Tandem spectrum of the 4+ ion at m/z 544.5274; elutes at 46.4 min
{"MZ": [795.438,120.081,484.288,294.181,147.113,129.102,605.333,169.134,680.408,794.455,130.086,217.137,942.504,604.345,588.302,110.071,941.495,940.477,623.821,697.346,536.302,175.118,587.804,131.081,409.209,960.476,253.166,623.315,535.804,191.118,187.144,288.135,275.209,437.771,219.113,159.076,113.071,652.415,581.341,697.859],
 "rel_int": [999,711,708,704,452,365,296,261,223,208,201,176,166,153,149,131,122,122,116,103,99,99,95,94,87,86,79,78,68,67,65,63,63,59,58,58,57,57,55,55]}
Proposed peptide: LMDGIQSHPQKPFYTVGEK (60%); other (40%)
Peak annotations:
| m/z | ion |
|---|---|
| 120.081 | Imm-F |
| 147.113 | y1 |
| 129.102 | y1-H2O |
| 130.086 | y1-NH3 |
| 217.137 | a2 |
| 110.071 | Imm-H |
| 940.477 | y8 |

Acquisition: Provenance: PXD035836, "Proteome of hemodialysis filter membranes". Species sampled: Homo sapiens. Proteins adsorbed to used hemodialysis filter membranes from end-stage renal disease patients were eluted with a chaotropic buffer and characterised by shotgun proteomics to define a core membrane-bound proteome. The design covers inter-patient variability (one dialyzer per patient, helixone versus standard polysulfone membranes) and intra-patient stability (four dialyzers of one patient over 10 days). The sample: material: hemodialysis membrane eluate; clinical group: end stage renal disease; treatment: hemodialysis; extract: chaotropic buffer elution; time: day 9; method: Orbitrap Exploris 480 with FAIMS. The protease here was trypsin. The peptide ions were fragmented by HCD.